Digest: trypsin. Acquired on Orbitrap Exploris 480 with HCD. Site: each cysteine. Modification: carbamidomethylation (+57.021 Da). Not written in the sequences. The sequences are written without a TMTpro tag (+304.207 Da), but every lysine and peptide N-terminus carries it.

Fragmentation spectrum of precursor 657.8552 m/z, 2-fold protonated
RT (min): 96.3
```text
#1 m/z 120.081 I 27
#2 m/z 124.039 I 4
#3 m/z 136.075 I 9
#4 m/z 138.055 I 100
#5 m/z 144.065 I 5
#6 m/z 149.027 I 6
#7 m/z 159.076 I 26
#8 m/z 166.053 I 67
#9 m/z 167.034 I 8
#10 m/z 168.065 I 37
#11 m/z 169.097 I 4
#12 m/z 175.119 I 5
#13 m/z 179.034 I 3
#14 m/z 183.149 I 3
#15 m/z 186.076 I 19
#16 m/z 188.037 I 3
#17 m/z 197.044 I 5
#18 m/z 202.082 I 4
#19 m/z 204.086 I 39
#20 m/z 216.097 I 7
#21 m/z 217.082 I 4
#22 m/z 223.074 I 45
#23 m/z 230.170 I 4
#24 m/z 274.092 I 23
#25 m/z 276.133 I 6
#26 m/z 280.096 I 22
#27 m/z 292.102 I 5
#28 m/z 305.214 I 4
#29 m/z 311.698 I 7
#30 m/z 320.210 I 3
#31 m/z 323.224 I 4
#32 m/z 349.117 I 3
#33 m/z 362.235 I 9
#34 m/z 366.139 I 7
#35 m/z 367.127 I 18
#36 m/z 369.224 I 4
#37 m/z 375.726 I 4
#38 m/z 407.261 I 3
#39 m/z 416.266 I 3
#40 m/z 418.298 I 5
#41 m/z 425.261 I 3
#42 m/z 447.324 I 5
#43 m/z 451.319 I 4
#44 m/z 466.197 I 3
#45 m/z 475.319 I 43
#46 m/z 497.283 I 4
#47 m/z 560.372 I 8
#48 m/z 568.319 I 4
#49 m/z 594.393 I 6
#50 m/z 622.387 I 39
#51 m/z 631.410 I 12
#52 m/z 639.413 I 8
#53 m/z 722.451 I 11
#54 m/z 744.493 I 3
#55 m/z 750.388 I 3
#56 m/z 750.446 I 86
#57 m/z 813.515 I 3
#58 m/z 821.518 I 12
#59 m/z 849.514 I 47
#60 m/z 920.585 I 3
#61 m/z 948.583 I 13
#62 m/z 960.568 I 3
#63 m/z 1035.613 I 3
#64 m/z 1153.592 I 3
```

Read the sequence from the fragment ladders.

Given a precursor m/z of 657.8552 and a charge of 2+, the neutral mass equals 1313.696 Da.

In the y series, reading runs from the C-terminus and begins at water plus a proton (19.018):
y1 166.053: +147.035 = M(+15.99)
y2 223.074: +57.021 = G
y3 280.096: +57.022 = G
y4 367.127: +87.031 = S
y5 466.197: +99.070 = V
End of the y ladder to MH+: 848.51 = residues left unassigned

Stepping through the b ions from the N-terminus, beginning from a proton (1.007):
b1 362.235: +361.228 = G with the terminal +304.21
b2 475.319: +113.084 = L/I
b3 622.387: +147.068 = F
b4 750.446: +128.059 = Q
b5 849.514: +99.068 = V
b6 948.583: +99.069 = V
b7 1035.613: +87.030 = S
Going from the last b ion to the whole peptide (MH+ minus water): 261.08 = tentatively C(+57.02) + T, or M(+15.99) + N, order unknown

The peptide that matches is GLFQVVSGGM(ox), with a calculated mass of 1313.697 Da. Note that the steps do not separate L from I.

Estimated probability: 99%
Peak labels: [(120.08, "immonium F"), (159.08, "y2-CH4SO"), (166.05, "y1"), (202.08, "internal SGG"), (216.10, "y3-CH4SO"), (223.07, "y2"), (276.13, "internal FQ"), (280.10, "y3"), (305.21, "intact tag"), (349.12, "y4-H2O"), (362.24, "b1"), (367.13, "y4"), (447.32, "a2"), (466.20, "y5"), (475.32, "b2"), (594.39, "a3"), (622.39, "b3"), (722.45, "a4"), (750.45, "b4"), (821.52, "a5"), (849.51, "b5"), (920.59, "a6"), (948.58, "b6"), (1035.61, "b7")]